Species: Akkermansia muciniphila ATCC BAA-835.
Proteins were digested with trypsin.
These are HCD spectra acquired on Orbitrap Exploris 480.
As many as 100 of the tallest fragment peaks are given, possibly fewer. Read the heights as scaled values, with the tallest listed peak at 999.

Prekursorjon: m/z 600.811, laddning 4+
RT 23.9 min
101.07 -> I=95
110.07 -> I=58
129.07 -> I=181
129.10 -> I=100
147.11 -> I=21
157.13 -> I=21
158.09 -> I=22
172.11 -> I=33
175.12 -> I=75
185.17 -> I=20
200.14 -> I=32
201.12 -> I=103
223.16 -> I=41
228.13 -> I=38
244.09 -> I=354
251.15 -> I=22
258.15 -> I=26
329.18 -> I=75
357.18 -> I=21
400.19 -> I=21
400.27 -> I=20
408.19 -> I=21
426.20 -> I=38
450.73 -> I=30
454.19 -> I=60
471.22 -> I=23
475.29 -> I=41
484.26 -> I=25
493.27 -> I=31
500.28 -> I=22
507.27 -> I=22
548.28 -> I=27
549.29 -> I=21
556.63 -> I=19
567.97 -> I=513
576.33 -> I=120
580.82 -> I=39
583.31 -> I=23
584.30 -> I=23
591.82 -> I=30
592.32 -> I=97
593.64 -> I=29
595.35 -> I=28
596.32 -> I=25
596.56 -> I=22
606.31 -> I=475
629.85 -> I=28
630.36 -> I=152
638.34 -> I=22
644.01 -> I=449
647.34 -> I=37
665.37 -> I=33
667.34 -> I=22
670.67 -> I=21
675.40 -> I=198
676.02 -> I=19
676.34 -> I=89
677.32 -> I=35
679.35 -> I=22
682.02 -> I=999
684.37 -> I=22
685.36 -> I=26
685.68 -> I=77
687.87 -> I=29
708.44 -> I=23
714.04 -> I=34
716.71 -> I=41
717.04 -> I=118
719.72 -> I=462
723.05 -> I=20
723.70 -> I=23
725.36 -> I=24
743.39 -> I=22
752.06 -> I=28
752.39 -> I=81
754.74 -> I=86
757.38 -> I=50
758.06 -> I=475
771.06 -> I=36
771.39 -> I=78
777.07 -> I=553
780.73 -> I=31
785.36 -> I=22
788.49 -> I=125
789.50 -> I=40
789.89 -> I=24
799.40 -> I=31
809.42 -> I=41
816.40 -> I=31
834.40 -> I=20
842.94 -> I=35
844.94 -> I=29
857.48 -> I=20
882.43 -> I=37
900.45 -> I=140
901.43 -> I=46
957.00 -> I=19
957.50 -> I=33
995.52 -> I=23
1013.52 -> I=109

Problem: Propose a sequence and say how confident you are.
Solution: AGDLNIDGNRDVTLIRETNGTR
P(correct): 99%

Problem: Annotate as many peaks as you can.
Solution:
682.02 y18+++
777.07 y21+++
567.97 y15+++
758.06 y20+++
606.31 y16+++
719.72 y19+++
644.01 y17+++
244.09 b3+
129.07 b2+
630.36 y11++
900.45 y16-NH3++
1013.52 y18-H2O++
201.12 internal-VT
101.07 a2+
329.18 a4+
175.12 y1+
454.19 b5-NH3+
580.82 y10++
228.13 internal-LN
842.94 y15-NH3++
677.32 y6+
957.50 y17-NH3++ M+1
200.14 internal-LN-CO
816.40 y7-NH3+
687.87 y12++
548.28 y5+
584.30 b6+
471.22 b5+
500.28 internal-IRET
158.09 y1-NH3+
357.18 b4+
957.00 y17-NH3++

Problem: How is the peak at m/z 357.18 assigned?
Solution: The ion b4+ gives the peak at m/z 357.18; it corresponds to the first 4 residues (AGDL), charge 1+.